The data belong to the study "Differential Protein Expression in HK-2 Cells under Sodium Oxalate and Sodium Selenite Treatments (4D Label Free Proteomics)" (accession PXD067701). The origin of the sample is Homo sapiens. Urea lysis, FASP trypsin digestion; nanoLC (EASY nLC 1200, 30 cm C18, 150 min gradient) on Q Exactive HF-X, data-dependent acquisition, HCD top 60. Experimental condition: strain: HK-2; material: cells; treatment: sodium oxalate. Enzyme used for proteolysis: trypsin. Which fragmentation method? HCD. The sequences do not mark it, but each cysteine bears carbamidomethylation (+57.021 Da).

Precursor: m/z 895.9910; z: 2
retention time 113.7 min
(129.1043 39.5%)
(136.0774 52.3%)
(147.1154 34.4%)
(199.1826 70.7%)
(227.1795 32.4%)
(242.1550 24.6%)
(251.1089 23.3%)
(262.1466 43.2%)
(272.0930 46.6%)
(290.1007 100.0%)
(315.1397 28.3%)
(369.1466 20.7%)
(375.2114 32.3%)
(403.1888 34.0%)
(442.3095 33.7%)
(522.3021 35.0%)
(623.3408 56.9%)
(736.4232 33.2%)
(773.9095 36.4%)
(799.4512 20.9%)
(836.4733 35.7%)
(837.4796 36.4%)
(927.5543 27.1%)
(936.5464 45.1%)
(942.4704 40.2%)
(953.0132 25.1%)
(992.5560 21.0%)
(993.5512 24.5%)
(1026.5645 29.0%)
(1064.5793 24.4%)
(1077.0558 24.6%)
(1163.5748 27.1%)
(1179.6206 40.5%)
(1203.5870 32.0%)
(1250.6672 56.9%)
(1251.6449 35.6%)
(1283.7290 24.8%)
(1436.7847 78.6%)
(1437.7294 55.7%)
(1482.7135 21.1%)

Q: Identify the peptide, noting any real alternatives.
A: LLQGEADQSLLTFIDK, 99%

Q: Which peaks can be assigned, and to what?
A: 129.10 is y1-H2O, 147.12 is y1, 199.18 is a2, 227.18 is b2, 522.30 is y4, 623.34 is y5, 736.42 is y6, 773.91 is y14-H2O++, 936.55 is y8, 942.47 is b9, 1064.58 is y9, 1179.62 is y10, 1250.67 is y11, 1251.64 is b12-H2O

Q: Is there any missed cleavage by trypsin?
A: No, none.

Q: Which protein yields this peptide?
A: DNA-dependent protein kinase catalytic subunit (PRKDC, P78527), residues 3052 to 3067.